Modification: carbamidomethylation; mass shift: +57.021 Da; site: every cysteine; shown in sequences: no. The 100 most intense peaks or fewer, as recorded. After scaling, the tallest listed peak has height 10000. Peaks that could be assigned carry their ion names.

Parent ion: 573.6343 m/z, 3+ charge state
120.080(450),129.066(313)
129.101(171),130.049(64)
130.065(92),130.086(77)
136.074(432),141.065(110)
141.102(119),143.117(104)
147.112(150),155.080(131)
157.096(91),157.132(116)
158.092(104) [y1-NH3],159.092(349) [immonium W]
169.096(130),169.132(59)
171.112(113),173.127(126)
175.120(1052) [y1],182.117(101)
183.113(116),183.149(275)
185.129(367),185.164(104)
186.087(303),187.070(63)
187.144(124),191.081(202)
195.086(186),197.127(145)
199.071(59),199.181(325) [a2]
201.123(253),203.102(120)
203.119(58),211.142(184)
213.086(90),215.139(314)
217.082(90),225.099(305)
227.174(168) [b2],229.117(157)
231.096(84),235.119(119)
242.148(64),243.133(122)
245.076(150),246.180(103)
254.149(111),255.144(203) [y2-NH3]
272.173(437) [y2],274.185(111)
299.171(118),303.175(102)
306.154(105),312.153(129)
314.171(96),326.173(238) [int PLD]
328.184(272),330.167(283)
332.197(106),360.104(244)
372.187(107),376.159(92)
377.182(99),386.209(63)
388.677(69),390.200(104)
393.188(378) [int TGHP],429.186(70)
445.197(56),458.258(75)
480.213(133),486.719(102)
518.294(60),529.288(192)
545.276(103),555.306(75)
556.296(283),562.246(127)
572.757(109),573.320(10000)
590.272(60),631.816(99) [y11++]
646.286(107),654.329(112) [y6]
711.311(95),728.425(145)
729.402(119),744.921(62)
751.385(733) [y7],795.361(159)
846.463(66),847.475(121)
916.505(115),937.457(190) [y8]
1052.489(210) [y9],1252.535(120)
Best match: LLTEPLDWPSTGHPR (0.99)
Monoisotopic mass: 1717.8788 Da; Precursor error: +1.3 ppm; Share of listed intensity explained: 17%; Bonds covered: 8 of 14

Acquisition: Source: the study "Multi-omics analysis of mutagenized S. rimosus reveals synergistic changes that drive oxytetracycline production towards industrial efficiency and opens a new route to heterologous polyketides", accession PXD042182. This one is from Streptomyces rimosus subsp. rimosus. Digest: trypsin. Measured on Q Exactive HF. The software merged each recognised isotope cluster into one peak at charge 1.